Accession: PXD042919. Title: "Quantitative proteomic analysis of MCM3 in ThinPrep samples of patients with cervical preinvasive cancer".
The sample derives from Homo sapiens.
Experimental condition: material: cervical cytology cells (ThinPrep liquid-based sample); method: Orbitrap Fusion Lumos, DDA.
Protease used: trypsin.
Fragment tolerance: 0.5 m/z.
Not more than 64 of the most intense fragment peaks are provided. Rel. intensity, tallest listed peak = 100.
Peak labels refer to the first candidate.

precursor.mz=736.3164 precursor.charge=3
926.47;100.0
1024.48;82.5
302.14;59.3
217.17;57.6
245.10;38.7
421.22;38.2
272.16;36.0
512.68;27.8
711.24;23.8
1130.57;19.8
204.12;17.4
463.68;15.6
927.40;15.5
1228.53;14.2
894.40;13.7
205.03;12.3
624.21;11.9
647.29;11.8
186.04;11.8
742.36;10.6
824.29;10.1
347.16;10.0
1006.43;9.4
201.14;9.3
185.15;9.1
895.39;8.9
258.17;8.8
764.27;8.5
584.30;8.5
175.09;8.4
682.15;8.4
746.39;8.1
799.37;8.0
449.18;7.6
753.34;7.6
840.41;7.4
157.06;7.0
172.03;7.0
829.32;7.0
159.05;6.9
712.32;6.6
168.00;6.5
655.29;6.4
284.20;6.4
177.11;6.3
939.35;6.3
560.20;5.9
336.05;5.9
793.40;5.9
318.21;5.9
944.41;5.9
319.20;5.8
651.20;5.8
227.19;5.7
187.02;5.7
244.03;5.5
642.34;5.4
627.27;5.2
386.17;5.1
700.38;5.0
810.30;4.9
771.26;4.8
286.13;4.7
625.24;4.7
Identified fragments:
m/z 157.06: y1-H2O
m/z 175.09: y1
m/z 244.03: y2-H2O
m/z 245.10: y2-NH3
m/z 272.16: b3-H2O
m/z 284.20: y5++
m/z 302.14: y3-NH3
m/z 624.21: y6
m/z 625.24: y6 13C
m/z 651.20: b6
m/z 711.24: y7
m/z 712.32: y7 13C
m/z 746.39: b7-H2O
m/z 764.27: b7
m/z 824.29: y8
m/z 894.40: b17++
m/z 939.35: y9
Peptide call: TMGM(ox)VDIFNGDADLSGM(ox)TGSR (70%) or TM(ox)GMVDIFNGDADLSGM(ox)TGSR (20%)
Protein match: Serpin B3 (SERPINB3, P29508)
Position in protein: 301-321
Taxon: Homo sapiens